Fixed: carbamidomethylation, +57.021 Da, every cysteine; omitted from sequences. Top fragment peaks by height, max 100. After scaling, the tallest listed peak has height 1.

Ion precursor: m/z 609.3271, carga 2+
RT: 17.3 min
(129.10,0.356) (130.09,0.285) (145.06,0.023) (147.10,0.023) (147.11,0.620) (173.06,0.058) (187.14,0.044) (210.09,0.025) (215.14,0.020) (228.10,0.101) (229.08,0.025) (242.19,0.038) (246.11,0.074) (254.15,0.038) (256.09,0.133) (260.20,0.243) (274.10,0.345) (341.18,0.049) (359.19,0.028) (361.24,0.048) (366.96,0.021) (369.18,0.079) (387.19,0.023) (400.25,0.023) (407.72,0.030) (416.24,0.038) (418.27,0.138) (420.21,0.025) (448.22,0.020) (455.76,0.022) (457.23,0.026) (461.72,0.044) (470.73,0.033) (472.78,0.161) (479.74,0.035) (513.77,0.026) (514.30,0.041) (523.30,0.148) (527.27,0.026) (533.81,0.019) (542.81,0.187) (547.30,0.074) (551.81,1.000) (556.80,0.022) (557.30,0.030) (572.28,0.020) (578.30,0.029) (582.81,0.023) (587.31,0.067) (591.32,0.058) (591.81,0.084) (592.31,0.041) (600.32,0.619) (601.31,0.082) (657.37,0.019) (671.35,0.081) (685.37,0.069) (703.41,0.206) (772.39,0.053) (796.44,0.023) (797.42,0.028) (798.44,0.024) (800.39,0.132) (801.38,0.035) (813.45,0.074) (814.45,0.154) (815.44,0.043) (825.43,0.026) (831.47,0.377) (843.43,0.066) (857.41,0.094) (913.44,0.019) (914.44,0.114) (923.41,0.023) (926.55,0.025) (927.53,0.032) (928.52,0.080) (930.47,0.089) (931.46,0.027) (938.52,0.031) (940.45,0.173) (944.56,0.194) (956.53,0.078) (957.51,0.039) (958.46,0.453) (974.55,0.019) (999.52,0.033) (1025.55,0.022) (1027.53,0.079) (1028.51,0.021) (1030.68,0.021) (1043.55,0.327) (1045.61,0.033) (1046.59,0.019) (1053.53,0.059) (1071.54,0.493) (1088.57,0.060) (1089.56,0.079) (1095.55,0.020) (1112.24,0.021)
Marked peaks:
147.11: y1 +K
260.20: y2 +L
361.24: y3 +T
418.27: y4 +G
547.30: y5 +E
703.41: y6 +R
831.47: y7 +Q
416.24: y7^2
944.56: y8 +I
472.78: y8^2
1045.61: y9 +T
523.30: y9^2
551.81: y10^2 +G
173.06: b2 +DG
274.10: b3 +T
387.19: b4 +I
671.35: b6 +QR
800.39: b7 +E
857.41: b8 +G
958.46: b9 +T
479.74: b9^2
1071.54: b10 +L
129.10: y1-18
130.09: y1-17
242.19: y2-18
400.25: y4-18
813.45: y7-18
814.45: y7-17
407.72: y7-17^2
926.55: y8-18
927.53: y8-17
514.30: y9-18^2
542.81: y10-18^2
256.09: b3-18
369.18: b4-18
420.21: b8-18^2
940.45: b9-18
470.73: b9-18^2
1053.53: b10-18
527.27: b10-18^2
145.06: a2
246.11: a3
359.19: a4
772.39: a7
930.47: a9
1043.55: a10
600.32: precursor-18^2
187.14: int(TI-28)
215.14: int(TI)
Ranking:
- DGTIQREGTLK (99%)
Modifications: none
Chemical formula: C50H88N16O19
Calculated monoisotopic mass: 1216.6412 Da
Explained intensity: 80%
Neutral mass: 1216.640 Da
Order not fixed by the main ion series: none

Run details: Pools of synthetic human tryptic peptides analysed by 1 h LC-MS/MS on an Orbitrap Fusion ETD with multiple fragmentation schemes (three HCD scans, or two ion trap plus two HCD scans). Conditions of this sample: run type: standard. Frag. method: HCD. Sample: chemically synthesised peptides.